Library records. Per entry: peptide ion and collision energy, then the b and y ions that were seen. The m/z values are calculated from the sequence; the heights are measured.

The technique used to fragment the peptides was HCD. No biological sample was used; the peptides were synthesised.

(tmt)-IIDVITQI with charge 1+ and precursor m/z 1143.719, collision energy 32
343.25 26 b1
361.21 2 y3
456.34 20 b2
571.37 100 b3
670.43 72 b4
783.52 50 b5
884.57 18 b6
1012.62 10 b7

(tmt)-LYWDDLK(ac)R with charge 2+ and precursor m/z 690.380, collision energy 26
175.12 41 y1
343.25 50 b1
345.22 3 y2
458.31 100 y3
506.32 14 b2
573.34 69 y4
603.32 3 b7(2+)
692.40 6 b3
807.42 41 b4
874.44 9 y6
922.45 44 b5
1035.53 10 b6
1037.51 21 y7
1205.64 11 b7

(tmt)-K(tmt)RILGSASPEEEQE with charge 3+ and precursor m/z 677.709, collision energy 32
148.06 15 y1
276.12 13 y2
372.27 2 b2(2+)
405.16 2 y3
428.81 1 b3(2+)
485.35 2 b4(2+)
513.86 2 b5(2+)
557.38 5 b6(2+)
587.43 1 b1
592.90 15 b7(2+)
636.41 81 b8(2+)
684.94 3 b9(2+)
749.46 100 b10(2+)
760.30 2 y6
813.98 97 b11(2+)
878.50 62 b12(2+)
942.53 5 b13(2+)
1271.82 1 b8

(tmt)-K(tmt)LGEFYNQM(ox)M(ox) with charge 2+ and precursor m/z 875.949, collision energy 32
166.05 11 y1
313.09 19 y2
441.15 3 y3
517.33 15 b5(2+)
555.19 3 y4
587.43 20 b1
598.86 23 b6(2+)
655.88 56 b7(2+)
700.51 10 b2
718.25 1 y5
719.91 100 b8(2+)
757.53 6 b3
793.43 22 b9(2+)
886.58 28 b4
1033.64 27 b5
1196.71 24 b6
1310.75 41 b7
1438.81 15 b8

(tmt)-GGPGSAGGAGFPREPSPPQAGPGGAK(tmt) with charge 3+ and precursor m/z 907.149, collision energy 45
287.19 70 b1
329.71 7 y5(2+)
344.21 78 b2
376.28 82 y1
441.27 6 b3
447.31 29 y2
498.29 32 b4
504.33 30 y3
506.29 5 y9(2+)
554.82 16 y10(2+)
561.36 24 y4
585.32 65 b5
649.84 19 b13(2+)
656.36 40 b6
658.41 86 y5
713.38 27 b7
714.37 15 b14(2+)
715.43 90 y6
770.40 57 b8
786.47 60 y7
806.41 11 b16(2+)
837.96 5 y15(2+)
841.44 48 b9
898.46 100 b10
903.46 3 b18(2+)
914.53 11 y8
940.00 2 y17(2+)
967.49 8 b19(2+)
1011.58 36 y9
1031.52 5 b21(2+)
1032.54 3 y20(2+)
1045.53 64 b11
1108.63 40 y10
1195.66 4 y11
1292.72 5 y12
1298.68 5 b13
1674.91 2 y15

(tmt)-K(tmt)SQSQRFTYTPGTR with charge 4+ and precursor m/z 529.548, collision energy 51
175.12 100 y1
215.62 7 y4(2+)
276.17 6 y2
294.22 6 b1(2+)
333.19 18 y3
337.73 15 b2(2+)
391.91 4 b6(3+)
401.76 21 b3(2+)
430.24 66 y4
445.28 19 b4(2+)
474.61 3 b8(3+)
509.31 15 b5(2+)
531.29 10 y5
587.43 4 b1
674.46 3 b2
694.35 13 y6
795.40 13 y7
843.47 4 b10(2+)
942.47 9 y8
1017.61 3 b5

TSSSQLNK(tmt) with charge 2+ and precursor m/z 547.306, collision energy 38
189.09 14 b2
276.12 2 b3
363.15 2 b4
366.23 1 y4(2+)
376.28 36 y1
490.32 100 y2
491.21 2 b5
603.40 79 y3
604.29 1 b6
731.46 15 y4
818.49 13 y5
905.53 8 y6
992.56 1 y7